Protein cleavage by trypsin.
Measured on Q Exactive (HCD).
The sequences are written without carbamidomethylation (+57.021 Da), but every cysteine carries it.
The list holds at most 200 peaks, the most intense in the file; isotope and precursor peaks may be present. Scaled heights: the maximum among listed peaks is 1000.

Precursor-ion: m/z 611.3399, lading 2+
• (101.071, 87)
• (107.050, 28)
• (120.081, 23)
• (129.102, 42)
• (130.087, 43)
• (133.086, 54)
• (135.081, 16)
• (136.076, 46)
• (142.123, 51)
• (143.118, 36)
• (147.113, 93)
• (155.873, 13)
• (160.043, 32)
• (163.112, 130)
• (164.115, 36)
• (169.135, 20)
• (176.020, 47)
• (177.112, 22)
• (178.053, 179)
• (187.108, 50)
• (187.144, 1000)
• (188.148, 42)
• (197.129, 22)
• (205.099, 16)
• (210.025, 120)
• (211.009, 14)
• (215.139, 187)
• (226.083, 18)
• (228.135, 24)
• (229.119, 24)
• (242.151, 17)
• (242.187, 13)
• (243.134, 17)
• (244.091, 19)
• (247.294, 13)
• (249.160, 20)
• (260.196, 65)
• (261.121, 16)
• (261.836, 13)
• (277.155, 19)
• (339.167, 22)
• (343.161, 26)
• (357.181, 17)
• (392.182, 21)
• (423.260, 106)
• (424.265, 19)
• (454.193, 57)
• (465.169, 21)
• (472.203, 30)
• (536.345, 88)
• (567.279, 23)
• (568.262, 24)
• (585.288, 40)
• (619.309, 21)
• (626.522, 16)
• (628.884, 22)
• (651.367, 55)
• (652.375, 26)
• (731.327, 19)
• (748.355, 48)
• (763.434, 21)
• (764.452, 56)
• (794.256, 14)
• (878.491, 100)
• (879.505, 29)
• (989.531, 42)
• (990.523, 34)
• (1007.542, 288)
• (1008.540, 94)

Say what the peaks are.
y1 147.113
y2 260.196
y3 423.260
y4 536.345
y5 651.367
y6 764.452
y7 878.491
y8 1007.542
b2 215.139
y1-H2O 129.102
y1-NH3 130.087
y2-H2O 242.187
y8-H2O 989.531
b2-H2O 197.129
a2 187.144
int EN-H2O 226.083
int NL 228.135
int LD 229.119
int IE 243.134
int EN 244.091
int LY-CO 249.160
int LY 277.155
int NLD 343.161
int DLY 392.182
int ENLD 472.203
immonium Y 136.076
a2 isotope 188.148
y3 isotope 424.265
y5 isotope 652.375
y8 isotope 1008.540

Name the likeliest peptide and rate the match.
TIENLDLYLK
Match probability: 0.99

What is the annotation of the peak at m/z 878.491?
The signal at m/z 878.491 is annotated y7: the last 7 residues (NLDLYLK), charge 1+.

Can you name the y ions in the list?
y1, y2, y3, y4, y5, y6, y7 and y8.

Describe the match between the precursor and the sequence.
That is an error of 0.0 ppm, since the calculated m/z is 611.3399.